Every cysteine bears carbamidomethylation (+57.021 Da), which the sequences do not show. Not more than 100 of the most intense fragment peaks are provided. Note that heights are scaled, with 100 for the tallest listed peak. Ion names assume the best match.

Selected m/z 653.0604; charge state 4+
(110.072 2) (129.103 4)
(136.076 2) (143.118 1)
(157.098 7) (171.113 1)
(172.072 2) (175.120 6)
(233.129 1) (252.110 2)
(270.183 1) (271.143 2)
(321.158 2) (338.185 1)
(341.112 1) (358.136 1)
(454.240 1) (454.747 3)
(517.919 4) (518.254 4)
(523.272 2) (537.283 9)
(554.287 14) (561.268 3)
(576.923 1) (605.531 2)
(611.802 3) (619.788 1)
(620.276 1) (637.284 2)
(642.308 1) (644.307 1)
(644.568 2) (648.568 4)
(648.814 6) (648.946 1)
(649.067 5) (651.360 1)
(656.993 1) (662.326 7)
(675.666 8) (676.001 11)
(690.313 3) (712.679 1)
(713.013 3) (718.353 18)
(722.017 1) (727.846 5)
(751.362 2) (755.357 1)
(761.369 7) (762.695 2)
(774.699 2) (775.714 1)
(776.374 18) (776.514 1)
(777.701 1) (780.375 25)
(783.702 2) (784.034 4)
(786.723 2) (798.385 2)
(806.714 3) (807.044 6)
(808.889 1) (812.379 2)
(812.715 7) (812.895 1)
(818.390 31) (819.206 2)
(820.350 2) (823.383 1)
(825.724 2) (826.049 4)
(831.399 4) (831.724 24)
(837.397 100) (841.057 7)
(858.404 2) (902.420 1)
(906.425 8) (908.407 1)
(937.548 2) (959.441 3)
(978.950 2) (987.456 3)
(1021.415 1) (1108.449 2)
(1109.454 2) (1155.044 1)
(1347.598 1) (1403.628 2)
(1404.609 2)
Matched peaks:
175.120  y1
338.185  y2
537.283  y4
454.240  y7^2
554.287  y9^2
611.802  y10^2
662.326  y11^2
727.846  y12^2
776.374  y13^2
517.919  y13^3
906.425  y15^2
675.666  y17^3
718.353  y18^3
761.369  y19^3
780.375  y20^3
818.390  y21^3
837.397  y22^3
157.098  b2
271.143  b3
798.385  b8
812.379  b22^3
321.158  y2-NH3
129.103  a2
648.568  precursor-H2O^4
648.814  precursor-NH3^4
172.072  internal GN
136.076  imm(Y)
518.254  y13^3 iso1
649.067  precursor-NH3^4 iso1
676.001  y17^3 iso1
First choice: VGNGEQGRPYPMTDAERVDQAYR
Estimated confidence: near certain, 99%
Elemental formula: C109H169N35O38S | Calculated mass: 2608.2088 Da | Cleavages seen: 16 of 22 | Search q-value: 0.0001 | Protein match: Polypeptide N-acetylgalactosaminyltransferase 10 (GALNT10, Q86SR1) | Taxon: Homo sapiens | Observed mass: 2608.212 Da | Residues the ladder does not order: G7-R8, P9-Y10, A15-E16, R17-D19, Q20-A21
Looks chimeric with: GLVAAYSGESDSEEEQER/3 at m/z 652.62, with b2 171.113, b3 270.183, y4 561.268, y5 690.313, y8 1021.415, y9 1108.449

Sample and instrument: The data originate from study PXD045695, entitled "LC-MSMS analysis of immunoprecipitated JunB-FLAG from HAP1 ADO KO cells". In terms of species, the sample is from Homo sapiens. Sample details: strain: HAP1; material: cells; genotype: ADO knockout, transfected with JUNB-FLAG plasmid; health: chronic myelogenous leukemia derived cell line; treatment: non-targeting control siRNA; dose: 25 nM siRNA; medium: IMDM; extract: JUNB-FLAG immunoprecipitation (Flag-Trap), Arg-C digest. Instrument: Orbitrap Eclipse, HCD.